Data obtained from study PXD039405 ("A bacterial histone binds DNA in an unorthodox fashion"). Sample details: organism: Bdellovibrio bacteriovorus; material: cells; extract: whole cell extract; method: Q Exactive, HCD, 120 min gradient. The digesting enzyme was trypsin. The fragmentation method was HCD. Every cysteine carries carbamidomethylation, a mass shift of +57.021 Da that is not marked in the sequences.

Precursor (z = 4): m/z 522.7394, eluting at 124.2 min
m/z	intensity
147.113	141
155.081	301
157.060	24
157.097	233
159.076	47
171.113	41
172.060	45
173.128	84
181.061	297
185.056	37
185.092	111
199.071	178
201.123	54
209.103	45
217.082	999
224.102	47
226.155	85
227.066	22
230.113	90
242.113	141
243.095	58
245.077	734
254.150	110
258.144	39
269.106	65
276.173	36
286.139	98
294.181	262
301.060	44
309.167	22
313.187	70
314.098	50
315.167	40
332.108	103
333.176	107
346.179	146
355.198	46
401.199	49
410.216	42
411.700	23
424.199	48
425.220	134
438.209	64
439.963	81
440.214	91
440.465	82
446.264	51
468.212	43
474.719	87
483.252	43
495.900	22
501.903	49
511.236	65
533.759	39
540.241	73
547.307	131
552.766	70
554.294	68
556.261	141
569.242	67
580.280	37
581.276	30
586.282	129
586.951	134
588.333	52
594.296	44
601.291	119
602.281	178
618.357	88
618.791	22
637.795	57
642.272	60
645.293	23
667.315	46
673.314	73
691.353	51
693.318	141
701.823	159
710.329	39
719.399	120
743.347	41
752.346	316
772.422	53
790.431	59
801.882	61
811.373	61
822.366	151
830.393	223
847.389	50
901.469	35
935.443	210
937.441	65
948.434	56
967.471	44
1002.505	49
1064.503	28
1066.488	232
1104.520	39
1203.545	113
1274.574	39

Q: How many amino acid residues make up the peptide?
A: 19 residues long.

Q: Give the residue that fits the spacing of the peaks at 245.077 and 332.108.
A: The spacing comes out at 87.031. That corresponds to serine (S), residue mass 87.032.

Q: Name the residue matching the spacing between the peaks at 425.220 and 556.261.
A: The distance between the peaks is 131.041, which fits the residue mass of methionine (M), 131.040.

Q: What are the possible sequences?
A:
1. DESPGVTGAAHMLEHMMFK, 0.99

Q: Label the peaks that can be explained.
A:
y1 147.11
internal PG 155.08
internal GV 157.10
internal TG 159.08
internal VT-CO 173.13
internal SP 185.09
internal VT 201.12
internal AH 209.10
a2 217.08
internal SPG-H2O 224.10
b2-H2O 227.07
internal TGA 230.11
internal SPG 242.11
b2 245.08
internal PGV 254.15
internal GVT 258.14
internal HM 269.11
y2-H2O 276.17
y2 294.18
b3-H2O 314.10
internal GVTG 315.17
b3 332.11
internal PGVT 355.20
y3 425.22
y16^4+ 439.96
y16^4+ M+1 440.21
y16^4+ M+2 440.47
internal PGVTGA 483.25
y13^3+ 501.90
internal HMLE 511.24
y4 556.26
y16^3+ 586.28
y9^2+ 602.28
y10^2+ 637.80
y11^2+ 673.31
y5 693.32
y12^2+ 701.82
y13-H2O^2+ 743.35
y13^2+ 752.35
y14^2+ 801.88
y6 822.37
y15^2+ 830.39
y7 935.44
y8 1066.49
y9 1203.55
y10 1274.57
Probably co-isolated: LGDLFTEATATIGEK, 3+, precursor 522.61. Ions: b2 171.11, b3 286.14, y3 333.18, y4 446.26, y5 547.31, y8 790.43